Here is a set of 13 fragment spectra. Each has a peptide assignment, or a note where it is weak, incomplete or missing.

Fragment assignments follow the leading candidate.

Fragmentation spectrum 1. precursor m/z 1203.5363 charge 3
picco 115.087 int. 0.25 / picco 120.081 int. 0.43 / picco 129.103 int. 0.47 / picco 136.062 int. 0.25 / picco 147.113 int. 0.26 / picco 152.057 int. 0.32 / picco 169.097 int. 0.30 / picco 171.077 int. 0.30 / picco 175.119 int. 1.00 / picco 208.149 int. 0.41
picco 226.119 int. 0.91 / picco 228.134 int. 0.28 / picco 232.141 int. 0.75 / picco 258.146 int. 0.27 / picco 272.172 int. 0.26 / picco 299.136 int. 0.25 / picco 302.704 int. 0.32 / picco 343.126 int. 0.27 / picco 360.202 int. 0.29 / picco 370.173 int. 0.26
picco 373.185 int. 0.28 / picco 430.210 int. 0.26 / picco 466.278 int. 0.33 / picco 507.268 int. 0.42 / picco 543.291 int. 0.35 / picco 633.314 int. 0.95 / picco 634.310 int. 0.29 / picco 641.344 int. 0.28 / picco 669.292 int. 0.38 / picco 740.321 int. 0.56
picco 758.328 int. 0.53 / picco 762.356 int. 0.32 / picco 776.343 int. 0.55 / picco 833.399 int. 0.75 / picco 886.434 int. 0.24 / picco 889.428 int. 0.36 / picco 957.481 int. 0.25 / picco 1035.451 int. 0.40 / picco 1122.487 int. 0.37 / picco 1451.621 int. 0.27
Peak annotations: none
First choice: unassigned

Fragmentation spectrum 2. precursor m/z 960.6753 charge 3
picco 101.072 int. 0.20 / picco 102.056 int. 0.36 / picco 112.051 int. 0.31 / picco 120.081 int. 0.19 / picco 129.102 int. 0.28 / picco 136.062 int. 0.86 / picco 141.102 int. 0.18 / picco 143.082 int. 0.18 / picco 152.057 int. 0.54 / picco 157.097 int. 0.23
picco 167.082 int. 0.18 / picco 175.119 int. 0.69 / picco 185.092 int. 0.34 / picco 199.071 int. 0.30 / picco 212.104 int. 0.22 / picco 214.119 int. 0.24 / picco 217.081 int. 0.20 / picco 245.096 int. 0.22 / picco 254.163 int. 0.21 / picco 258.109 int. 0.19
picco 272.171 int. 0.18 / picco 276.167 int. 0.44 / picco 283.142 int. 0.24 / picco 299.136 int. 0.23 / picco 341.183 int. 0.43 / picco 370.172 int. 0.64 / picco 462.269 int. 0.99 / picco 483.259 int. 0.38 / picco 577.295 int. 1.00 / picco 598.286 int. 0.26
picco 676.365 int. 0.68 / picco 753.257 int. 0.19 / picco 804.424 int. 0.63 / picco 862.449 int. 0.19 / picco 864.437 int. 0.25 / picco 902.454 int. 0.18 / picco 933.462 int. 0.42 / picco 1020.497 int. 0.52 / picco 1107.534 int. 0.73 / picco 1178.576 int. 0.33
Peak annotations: {"175.119": "y1 +R", "276.167": "y2 +T", "462.269": "y4 +SV", "577.295": "y5 +D", "676.365": "y6 +V", "804.424": "y7 +Q", "933.462": "y8 +E", "1020.497": "y9 +S", "1107.534": "y10 +S", "1178.576": "y11 +A", "185.092": "b2 +SP", "299.136": "b3 +N", "370.172": "b4 +A", "483.259": "b5 +L", "598.286": "b6 +D", "167.082": "b2-18", "157.097": "a2", "199.071": "int(SE-18)", "212.104": "int(PN)", "217.081": "int(SE)", "258.109": "int(EQ)", "283.142": "int(PNA)", "101.072": "immonium Q", "102.056": "immonium E"}
First choice: SPNALDGS[Phospho]DDS[Phospho]GS[Phospho]EEASSEQVDSVTR as its M+1 isotope (prob. 98%)

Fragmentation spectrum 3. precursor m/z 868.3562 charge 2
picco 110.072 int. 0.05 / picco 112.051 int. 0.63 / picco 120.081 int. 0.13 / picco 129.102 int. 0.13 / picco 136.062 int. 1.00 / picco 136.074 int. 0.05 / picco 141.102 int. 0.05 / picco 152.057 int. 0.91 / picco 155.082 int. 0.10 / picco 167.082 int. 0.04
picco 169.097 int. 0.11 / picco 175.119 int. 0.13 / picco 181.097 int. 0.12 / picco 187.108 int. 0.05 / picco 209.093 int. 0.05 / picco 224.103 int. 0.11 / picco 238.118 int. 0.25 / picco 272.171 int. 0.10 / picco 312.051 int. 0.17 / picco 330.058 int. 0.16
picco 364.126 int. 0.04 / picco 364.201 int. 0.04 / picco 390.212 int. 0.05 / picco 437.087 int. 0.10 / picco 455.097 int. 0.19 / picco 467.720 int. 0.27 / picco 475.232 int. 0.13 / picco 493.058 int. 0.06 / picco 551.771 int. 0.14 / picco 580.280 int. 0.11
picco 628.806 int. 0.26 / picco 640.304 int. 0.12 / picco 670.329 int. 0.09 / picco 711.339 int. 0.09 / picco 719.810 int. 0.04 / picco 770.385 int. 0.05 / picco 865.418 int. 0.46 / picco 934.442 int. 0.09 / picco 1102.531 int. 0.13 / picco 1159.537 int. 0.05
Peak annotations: {"175.119": "y1 +R", "390.212": "y4 +SAG", "640.304": "y6 +SY", "711.339": "y7 +A", "865.418": "y9 +PG", "934.442": "y10-98", "467.720": "y10-98^2", "1102.531": "y12-98", "551.771": "y12-98^2", "1159.537": "y13-98", "580.280": "y13-98^2", "628.806": "y14-98^2", "364.126": "b3-18", "136.074": "immonium Y"}
First choice: IST[Phospho]PGPAS[Phospho]PGASYSAGR (prob. 65%); else IS[Phospho]TPGPAS[Phospho]PGASYSAGR (prob. 35%)

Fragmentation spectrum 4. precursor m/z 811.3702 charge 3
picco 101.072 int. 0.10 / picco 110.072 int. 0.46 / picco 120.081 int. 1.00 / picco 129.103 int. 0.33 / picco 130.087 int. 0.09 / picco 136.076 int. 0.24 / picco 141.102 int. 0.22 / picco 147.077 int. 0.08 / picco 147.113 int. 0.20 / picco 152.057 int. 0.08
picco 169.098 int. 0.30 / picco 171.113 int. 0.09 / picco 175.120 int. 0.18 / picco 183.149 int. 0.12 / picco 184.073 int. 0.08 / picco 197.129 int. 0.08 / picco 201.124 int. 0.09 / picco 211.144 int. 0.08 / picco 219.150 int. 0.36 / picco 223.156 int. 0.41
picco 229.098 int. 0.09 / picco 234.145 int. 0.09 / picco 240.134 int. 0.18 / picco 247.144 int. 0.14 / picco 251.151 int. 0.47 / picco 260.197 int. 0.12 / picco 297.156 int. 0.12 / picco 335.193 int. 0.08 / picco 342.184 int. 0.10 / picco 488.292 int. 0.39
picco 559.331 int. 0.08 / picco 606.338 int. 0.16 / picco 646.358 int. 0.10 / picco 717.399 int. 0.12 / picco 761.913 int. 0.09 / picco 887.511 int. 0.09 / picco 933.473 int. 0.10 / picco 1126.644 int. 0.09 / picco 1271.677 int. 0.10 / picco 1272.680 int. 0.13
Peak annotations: none
First choice: no confident match

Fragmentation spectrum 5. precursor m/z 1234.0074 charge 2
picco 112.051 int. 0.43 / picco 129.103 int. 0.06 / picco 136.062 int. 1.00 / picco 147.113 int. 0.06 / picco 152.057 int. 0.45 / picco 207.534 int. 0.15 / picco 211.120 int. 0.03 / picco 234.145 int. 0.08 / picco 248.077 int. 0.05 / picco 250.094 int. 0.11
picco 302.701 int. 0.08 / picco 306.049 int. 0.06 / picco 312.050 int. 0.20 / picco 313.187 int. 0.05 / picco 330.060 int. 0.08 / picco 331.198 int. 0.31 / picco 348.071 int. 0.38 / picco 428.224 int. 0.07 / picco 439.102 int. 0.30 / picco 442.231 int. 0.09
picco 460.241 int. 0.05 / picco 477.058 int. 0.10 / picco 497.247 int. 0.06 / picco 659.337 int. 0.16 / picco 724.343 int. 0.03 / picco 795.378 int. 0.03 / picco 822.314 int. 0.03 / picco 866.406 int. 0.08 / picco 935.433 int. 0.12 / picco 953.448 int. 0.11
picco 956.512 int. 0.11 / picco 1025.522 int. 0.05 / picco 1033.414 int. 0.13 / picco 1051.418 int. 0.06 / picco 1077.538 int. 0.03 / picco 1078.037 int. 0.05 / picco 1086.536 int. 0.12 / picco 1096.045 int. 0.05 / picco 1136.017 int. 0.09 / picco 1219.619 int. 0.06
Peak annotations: none
First choice: unidentified

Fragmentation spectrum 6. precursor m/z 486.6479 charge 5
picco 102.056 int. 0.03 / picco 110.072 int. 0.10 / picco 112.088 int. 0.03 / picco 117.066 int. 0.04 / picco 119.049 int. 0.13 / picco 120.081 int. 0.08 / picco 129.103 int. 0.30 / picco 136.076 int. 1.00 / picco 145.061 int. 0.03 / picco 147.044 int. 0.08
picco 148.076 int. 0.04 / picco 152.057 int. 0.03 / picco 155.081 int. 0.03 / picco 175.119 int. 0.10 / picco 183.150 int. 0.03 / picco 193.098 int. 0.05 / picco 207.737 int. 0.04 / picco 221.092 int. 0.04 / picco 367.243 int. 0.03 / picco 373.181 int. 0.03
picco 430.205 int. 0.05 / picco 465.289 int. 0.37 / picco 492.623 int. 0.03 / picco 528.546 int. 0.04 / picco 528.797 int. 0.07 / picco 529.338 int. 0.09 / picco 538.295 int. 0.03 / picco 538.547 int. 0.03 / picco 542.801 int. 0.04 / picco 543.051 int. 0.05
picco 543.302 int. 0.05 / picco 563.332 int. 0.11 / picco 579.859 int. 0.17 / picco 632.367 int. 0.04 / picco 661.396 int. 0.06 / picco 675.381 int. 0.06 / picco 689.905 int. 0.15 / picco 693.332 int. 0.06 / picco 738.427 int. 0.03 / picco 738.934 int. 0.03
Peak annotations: none
First choice: no peptide assigned

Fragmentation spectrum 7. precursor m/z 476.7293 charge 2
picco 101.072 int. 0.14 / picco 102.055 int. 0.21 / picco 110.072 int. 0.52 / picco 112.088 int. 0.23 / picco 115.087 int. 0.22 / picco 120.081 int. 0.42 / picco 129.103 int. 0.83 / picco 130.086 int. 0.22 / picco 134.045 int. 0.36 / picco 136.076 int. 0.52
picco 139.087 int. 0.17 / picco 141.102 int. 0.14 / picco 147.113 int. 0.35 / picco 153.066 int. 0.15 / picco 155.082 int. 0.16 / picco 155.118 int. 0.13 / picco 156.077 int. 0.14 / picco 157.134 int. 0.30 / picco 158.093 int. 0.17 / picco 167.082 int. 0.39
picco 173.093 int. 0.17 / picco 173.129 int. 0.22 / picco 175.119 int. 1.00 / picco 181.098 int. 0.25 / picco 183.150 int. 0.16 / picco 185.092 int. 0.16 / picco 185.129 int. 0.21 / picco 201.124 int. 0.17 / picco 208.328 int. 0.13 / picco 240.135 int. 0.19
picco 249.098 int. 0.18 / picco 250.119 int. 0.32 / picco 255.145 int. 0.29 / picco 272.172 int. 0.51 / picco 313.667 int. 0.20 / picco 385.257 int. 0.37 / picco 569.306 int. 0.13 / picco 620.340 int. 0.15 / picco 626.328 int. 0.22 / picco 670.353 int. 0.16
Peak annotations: {"175.119": "y1 +R", "272.172": "y2 +P", "385.257": "y3 +I", "185.129": "b2 +IA", "158.093": "y1-17", "255.145": "y2-17", "569.306": "y5-98", "670.353": "y6-98", "157.134": "a2", "112.088": "immonium R-17"}
First choice: IATS[Phospho]DIPR (prob. 85%); else IAT[Phospho]SDIPR (prob. 15%)
Precursor mass error: +1.5 ppm

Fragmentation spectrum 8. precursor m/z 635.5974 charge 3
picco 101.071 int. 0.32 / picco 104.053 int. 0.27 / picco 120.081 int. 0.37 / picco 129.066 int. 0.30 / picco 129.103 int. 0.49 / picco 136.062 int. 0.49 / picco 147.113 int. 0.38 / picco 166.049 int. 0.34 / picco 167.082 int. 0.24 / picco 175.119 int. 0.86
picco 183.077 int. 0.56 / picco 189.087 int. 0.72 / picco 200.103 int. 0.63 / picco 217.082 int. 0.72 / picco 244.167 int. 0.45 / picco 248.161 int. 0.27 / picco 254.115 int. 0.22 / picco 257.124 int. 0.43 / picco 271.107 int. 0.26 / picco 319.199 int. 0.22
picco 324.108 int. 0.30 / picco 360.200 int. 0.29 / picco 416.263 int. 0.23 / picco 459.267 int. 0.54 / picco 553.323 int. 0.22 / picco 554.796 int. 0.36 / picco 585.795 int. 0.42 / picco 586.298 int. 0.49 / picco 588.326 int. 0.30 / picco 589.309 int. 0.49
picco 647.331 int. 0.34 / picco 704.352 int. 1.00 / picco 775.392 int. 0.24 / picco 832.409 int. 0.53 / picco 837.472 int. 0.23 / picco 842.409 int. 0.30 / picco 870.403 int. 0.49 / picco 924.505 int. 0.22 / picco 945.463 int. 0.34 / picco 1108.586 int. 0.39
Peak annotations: none
First choice: none found

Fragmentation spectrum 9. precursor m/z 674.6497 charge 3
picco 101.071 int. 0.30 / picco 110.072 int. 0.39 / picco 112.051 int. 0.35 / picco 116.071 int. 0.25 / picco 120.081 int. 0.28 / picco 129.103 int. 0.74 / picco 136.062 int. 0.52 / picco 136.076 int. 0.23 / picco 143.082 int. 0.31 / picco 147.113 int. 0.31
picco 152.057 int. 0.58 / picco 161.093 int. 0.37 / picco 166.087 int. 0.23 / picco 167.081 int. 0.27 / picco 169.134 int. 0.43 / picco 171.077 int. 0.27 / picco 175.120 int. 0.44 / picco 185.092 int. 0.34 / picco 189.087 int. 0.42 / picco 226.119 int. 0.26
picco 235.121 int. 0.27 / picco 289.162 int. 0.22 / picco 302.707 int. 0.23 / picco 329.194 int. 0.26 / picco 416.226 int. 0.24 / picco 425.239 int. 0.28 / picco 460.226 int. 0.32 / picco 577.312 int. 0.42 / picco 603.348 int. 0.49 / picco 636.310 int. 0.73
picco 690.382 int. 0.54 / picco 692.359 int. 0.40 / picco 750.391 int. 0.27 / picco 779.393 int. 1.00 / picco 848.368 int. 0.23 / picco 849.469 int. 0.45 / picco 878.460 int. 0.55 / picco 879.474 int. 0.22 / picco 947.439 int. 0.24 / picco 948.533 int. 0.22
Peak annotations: none
First choice: not identified

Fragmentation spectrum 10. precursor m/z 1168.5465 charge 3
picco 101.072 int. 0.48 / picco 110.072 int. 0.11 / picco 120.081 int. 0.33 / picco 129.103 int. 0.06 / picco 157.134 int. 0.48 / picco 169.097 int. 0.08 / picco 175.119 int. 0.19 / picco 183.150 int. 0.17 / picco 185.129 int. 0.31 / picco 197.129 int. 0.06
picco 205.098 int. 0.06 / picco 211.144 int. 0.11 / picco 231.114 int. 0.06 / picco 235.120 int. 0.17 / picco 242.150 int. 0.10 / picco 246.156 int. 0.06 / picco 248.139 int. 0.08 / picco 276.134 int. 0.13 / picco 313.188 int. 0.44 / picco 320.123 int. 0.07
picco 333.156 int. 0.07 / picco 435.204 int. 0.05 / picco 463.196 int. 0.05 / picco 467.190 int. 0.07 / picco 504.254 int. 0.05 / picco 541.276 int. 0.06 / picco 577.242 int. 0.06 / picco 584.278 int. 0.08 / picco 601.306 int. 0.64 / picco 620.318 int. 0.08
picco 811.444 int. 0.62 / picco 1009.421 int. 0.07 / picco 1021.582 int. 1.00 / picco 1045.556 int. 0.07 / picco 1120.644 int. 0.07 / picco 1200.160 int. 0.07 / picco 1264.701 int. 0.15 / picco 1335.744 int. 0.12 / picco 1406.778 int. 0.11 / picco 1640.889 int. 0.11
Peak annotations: none
First choice: unassigned

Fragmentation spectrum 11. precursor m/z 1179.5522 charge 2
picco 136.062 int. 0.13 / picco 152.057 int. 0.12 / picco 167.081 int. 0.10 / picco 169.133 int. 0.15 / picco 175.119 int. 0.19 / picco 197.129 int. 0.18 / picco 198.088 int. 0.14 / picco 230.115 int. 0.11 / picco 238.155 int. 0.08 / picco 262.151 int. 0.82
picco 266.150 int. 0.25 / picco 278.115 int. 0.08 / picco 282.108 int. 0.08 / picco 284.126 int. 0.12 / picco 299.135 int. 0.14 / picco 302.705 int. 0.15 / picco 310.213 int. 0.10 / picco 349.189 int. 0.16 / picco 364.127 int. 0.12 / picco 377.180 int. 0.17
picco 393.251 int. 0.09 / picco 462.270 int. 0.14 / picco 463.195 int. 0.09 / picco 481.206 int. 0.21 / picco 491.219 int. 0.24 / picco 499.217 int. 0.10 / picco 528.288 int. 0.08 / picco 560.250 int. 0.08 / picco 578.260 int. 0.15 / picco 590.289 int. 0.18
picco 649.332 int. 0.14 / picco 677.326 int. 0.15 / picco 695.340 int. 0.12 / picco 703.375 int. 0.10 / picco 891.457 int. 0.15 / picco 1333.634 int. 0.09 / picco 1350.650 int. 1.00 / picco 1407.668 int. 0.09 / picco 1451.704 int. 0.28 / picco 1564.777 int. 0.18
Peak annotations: none
First choice: none found

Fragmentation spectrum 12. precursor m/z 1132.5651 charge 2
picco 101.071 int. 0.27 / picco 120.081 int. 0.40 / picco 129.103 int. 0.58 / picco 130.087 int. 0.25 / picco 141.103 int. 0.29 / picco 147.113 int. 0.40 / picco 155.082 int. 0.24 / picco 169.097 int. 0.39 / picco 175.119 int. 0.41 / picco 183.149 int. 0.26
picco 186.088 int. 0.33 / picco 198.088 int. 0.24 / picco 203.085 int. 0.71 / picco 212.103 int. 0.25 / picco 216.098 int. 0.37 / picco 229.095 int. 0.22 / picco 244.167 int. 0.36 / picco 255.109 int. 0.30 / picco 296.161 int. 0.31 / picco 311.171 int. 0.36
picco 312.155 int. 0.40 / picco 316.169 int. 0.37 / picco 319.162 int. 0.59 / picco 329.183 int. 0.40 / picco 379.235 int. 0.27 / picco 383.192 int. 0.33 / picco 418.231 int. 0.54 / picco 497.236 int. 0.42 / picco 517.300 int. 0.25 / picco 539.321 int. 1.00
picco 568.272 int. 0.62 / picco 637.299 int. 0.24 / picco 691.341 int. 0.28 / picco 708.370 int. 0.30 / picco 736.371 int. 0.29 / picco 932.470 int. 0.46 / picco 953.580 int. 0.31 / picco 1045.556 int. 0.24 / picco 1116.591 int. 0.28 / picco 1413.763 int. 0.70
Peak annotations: none
First choice: no confident match

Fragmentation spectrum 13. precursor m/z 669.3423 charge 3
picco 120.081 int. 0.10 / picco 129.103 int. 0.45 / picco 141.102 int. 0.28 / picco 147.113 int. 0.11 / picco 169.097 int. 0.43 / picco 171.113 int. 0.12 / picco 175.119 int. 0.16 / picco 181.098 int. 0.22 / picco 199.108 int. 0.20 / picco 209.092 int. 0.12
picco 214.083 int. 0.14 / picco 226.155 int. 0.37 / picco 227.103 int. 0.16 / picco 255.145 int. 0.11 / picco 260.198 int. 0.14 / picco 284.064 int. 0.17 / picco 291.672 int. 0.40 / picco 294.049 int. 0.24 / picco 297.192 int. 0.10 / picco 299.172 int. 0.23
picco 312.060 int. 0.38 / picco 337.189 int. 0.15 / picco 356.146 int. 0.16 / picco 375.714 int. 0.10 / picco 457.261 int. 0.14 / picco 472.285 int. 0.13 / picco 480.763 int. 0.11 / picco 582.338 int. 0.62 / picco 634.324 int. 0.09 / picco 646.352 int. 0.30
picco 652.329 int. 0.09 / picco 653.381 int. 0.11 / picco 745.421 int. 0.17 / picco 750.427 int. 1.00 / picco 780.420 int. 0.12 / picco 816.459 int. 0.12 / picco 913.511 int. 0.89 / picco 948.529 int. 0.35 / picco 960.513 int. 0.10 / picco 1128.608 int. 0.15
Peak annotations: none
First choice: unknown

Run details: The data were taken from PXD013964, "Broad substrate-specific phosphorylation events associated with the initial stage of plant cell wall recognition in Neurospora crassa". The sample comes from Neurospora crassa. The instrument in this experiment was Q Exactive.